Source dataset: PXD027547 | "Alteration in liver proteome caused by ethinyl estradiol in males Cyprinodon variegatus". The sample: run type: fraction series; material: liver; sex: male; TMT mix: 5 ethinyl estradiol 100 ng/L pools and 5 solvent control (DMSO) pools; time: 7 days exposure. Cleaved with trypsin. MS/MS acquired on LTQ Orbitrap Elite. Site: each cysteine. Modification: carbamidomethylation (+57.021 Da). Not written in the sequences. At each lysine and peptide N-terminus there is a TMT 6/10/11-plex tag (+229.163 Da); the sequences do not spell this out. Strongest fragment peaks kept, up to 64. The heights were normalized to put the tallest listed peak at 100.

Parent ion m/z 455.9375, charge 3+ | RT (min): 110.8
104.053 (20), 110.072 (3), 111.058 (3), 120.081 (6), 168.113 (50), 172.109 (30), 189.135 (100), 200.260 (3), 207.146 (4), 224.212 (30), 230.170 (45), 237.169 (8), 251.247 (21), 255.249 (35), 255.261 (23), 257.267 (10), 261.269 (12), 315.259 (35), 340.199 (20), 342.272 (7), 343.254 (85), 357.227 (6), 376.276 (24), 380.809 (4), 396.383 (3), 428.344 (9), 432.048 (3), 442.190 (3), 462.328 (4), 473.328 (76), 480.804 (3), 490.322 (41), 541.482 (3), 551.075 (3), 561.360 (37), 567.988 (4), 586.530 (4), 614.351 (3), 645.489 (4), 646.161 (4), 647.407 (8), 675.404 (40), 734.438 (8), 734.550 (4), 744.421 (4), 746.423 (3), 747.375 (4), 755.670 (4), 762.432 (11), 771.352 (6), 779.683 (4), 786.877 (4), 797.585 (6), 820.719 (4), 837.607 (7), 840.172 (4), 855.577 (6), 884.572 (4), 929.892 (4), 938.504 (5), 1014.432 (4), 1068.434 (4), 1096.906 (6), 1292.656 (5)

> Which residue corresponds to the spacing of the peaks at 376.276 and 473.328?
A gap of 97.052 fits proline (P), residue mass 97.053.

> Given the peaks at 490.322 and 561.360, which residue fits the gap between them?
The spacing of 71.038 matches alanine (A), whose residue mass is 71.037.

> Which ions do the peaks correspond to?
m/z 104.053: immonium M
m/z 120.081: immonium F
m/z 230.170: cleaved tag
m/z 237.169: y(2)^2
m/z 315.259: a(1)
m/z 343.254: b(1)
m/z 376.276: y(1)
m/z 462.328: a(2)
m/z 473.328: y(2)
m/z 490.322: b(2)
m/z 561.360: b(3)
m/z 647.407: a(4)
m/z 675.404: b(4)
m/z 734.438: a(5)
m/z 744.421: b(5)-H2O
m/z 762.432: b(5)

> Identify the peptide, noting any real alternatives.
- LFANSMPK - confident, 99%

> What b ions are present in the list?
b1, b2, b3, b4 and b5.